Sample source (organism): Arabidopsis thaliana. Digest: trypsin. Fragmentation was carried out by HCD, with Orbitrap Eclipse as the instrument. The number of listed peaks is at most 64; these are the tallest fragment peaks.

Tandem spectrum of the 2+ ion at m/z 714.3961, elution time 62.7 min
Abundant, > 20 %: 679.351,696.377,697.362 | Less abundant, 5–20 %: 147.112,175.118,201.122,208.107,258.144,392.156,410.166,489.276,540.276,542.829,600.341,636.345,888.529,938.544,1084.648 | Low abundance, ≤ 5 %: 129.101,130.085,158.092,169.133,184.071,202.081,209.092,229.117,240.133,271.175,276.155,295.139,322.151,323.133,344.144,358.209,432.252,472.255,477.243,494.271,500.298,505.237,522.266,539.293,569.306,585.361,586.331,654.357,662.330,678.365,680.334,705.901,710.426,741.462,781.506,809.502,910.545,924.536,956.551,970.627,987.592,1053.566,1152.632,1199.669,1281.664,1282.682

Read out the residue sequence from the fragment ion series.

The 2+ precursor at m/z 714.3961 corresponds to a neutral mass of 1426.778 Da.

The y ladder begins at 19.018 (water plus a proton) and is read from the C-terminus:
y1 147.112: +128.094 = K
y2 276.155: +129.043 = E
y(n) 585.361: +309.206 = a gap of unknown composition
y(n) 741.462: +156.101 = R
y(n) 888.529: +147.067 = F
y(n) 987.592: +99.063 = V
y(n) 1084.648: +97.056 = P
y(n) 1199.669: +115.021 = D
Spacing between the final y ion and MH+: 228.12 = a gap that fits D + L/I, or E + V (order open)

With a proton (1.007) as the starting point, the b ladder from the N-terminus reads:
b2 229.117: +228.110 = a gap that fits D + L/I, or E + V, or M + P (order open)
b3 344.144: +115.027 = D
b5 540.276: +196.132 = a gap that fits P + V (order open)
b(n) 1053.566: +513.290 = a gap of unknown composition
b(n) 1152.632: +99.066 = V
b(n) 1281.664: +129.032 = E
From the last b ion up to MH+ less water: 128.11 = K

Given the precursor mass, the b ion at 1053.566 and the y ion at 585.361 break bonds that are 210.13 apart: a gap that fits L/I + P (order open)

So far the sequence reads (228.110 Da)DPVFR(210.13 Da)VEK, with masses in place of the unread parts.

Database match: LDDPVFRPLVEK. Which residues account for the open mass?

- LD: calculated 228.111, observed 228.110
- PL: calculated 210.137, observed 210.13
Its calculated mass is 1426.782 Da, and the precursor gives 1426.778.

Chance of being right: 99%
Interpreted peaks:
mz,ion
129.101,y1-H2O
130.085,y1-NH3
147.112,y1
201.122,a2
229.117,b2
258.144,y2-H2O
276.155,y2
344.144,b3
500.298,internal PVFR
540.276,b5
542.829,y9++
585.361,y5
600.341,y10++
741.462,y6
888.529,y7
987.592,y8
1053.566,b9
1084.648,y9
1152.632,b10
1199.669,y10
1281.664,b11